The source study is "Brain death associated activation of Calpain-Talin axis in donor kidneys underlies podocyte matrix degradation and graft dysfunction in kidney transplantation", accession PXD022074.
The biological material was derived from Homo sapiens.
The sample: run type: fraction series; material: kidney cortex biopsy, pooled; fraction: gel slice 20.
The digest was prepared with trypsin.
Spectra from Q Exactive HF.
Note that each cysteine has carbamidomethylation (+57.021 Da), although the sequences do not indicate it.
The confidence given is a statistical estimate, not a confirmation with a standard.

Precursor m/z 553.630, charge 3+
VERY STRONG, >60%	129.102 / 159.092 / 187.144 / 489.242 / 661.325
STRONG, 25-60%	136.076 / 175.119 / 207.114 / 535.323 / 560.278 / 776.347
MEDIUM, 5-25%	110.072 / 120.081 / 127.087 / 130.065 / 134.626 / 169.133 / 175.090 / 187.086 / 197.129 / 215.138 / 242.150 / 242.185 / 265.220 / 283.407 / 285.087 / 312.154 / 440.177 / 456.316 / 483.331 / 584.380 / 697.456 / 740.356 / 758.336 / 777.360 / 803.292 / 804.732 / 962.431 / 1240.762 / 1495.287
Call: TIKLQIWDTAGQER
Confidence: strong, 90%
Modified residues: none
Backbone bonds with an ion: 9 of 13
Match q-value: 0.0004
Annotation:
175.119: y1
489.242: y4
560.278: y5
661.325: y6
776.347: y7
962.431: y8
215.138: b2
456.316: b4
584.380: b5
697.456: b6
758.336: y7-H2O
197.129: b2-H2O
187.144: a2
242.150: internal-LQ
242.185: internal-IK
483.331: internal-IKLQ
159.092: W immonium